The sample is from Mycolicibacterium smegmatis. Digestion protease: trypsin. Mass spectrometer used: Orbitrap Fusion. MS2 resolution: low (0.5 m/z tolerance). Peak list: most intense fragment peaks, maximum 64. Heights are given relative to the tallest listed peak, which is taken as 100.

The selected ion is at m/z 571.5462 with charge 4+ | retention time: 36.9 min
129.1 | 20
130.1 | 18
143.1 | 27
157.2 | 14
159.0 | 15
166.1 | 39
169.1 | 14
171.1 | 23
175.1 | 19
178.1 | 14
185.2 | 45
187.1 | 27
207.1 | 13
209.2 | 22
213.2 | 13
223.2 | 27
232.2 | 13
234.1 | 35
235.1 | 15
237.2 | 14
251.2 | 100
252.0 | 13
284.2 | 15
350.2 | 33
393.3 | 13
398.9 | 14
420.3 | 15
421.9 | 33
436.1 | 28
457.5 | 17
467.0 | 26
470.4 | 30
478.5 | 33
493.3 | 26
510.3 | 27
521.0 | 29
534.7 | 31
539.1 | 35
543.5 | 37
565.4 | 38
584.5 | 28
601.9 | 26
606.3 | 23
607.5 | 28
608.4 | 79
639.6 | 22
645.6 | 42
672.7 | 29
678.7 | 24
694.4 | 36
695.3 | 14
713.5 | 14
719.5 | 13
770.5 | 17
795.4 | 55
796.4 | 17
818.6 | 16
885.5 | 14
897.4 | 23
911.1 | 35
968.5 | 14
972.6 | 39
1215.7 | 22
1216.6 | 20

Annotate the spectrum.
  157.2 y1-H2O
  175.1 y1
  223.2 a2
  232.2 b4²⁺
  251.2 b2
  350.2 b3
  478.5 b10²⁺
  510.3 y8²⁺
  534.7 b11²⁺
  565.4 y4
  607.5 b6
  608.4 y10²⁺
  645.6 y18³⁺
  678.7 y19³⁺
  694.4 y5
  695.3 y5 isotope
  795.4 y6
  796.4 y6 isotope
  911.1 y17²⁺
  1215.7 y10
  1216.6 y10 isotope

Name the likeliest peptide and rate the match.
LHVISGGPHGIPVSHTEEFNR
Probability correct: 0.99